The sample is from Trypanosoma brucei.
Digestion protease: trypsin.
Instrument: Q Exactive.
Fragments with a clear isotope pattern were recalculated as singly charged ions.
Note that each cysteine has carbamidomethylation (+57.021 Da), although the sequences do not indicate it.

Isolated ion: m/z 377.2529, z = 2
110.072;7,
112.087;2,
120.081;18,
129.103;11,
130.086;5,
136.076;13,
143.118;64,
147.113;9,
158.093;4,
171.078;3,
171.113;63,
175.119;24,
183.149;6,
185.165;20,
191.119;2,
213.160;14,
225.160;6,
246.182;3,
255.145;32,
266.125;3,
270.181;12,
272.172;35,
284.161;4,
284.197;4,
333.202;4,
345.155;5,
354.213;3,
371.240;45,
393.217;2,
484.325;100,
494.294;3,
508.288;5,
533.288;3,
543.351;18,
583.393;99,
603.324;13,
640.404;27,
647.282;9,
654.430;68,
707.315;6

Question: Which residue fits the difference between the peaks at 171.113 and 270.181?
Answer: The interval measures 99.068 and matches valine (V), residue mass 99.068.

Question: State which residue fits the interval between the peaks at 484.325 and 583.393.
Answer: It works out to 99.068, which fits valine (V) (residue mass 99.068).

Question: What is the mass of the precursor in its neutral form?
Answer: Computed: 752.491 Da. Method: (m/z − 1.00728) × 2.

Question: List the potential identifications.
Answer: VAVLVPR
Match probability: 0.99
Alternative assignments: none found

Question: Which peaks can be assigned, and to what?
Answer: 175.119 (y1) | 272.172 (y2) | 371.240 (y3) | 484.325 (y4) | 583.393 (y5) | 654.430 (y6) | 171.113 (b2) | 270.181 (b3) | 158.093 (y1-17) | 255.145 (y2-17) | 354.213 (y3-17) | 143.118 (a2) | 185.165 (int(VL-28)) | 213.160 (int(VL)) | 284.197 (int(AVL)) | 112.087 (imm. R-17)

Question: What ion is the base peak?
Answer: The ion y4 gives the peak at m/z 484.325; it corresponds to the last 4 residues (LVPR), charge 1+.

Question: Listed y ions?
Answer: y1, y2, y3, y4, y5 and y6.

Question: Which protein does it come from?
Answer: Signal peptidase complex catalytic subunit SEC11 (Tb05.27M3.270, Q57Z71), residues 171 to 177.

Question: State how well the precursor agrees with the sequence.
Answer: The calculated m/z comes out at 377.2527, for an error of +0.5 ppm.